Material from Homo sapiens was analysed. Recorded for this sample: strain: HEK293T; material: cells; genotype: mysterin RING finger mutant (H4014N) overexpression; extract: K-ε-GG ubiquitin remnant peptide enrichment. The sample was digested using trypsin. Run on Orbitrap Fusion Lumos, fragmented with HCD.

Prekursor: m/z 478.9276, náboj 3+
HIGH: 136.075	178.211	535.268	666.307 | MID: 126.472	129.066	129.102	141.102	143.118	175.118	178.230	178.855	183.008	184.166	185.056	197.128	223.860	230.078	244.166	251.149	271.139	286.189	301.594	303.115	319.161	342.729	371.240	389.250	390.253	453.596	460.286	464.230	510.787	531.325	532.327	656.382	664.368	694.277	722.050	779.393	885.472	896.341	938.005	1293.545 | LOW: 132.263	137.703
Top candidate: RVSK[GG]ALMASMAR (fairly high, 90%)
Molecular formula: C58H107N21O17S2
Precursor mass error: +1.0 ppm
Cleavages seen: 5 of 11
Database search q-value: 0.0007
Source protein: Melanoma-associated antigen D2 (MAGED2, Q9UNF1)
Precursor neutral mass: 1433.761 Da
Peak labels:
m/z 666.31: y6
m/z 535.27: y5
m/z 464.23: y4
m/z 656.38: b5
m/z 175.12: y1
m/z 779.39: y7